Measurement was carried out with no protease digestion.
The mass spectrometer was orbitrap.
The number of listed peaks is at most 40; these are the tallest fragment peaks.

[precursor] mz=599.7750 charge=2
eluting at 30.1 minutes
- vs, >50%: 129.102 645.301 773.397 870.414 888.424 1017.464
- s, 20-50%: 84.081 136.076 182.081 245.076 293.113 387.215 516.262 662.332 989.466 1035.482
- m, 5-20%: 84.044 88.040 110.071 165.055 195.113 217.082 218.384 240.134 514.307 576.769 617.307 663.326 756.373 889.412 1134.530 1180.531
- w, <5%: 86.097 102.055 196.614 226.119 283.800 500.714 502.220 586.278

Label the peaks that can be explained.
84.044 is imm. E-18; 84.081 is imm. K-17; 88.040 is imm. D; 102.055 is imm. E; 136.076 is imm. Y; 182.081 is y1; 217.082 is int. DE-28; 245.076 is int. DE; 293.113 is y2-18; 387.215 is b3; 516.262 is b4; 617.307 is a5; 645.301 is b5; 756.373 is b6-17; 773.397 is b6; 870.414 is b7-18; 888.424 is b7; 989.466 is a8; 1017.464 is b8

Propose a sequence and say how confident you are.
{"RVMEEKDEY": "99%"}

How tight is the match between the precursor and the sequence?
The m/z calculates to 599.7741, so the error is +1.5 ppm.

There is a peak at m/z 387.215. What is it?
m/z 387.215 represents b3, namely the first 3 residues (RVM), charge 1+.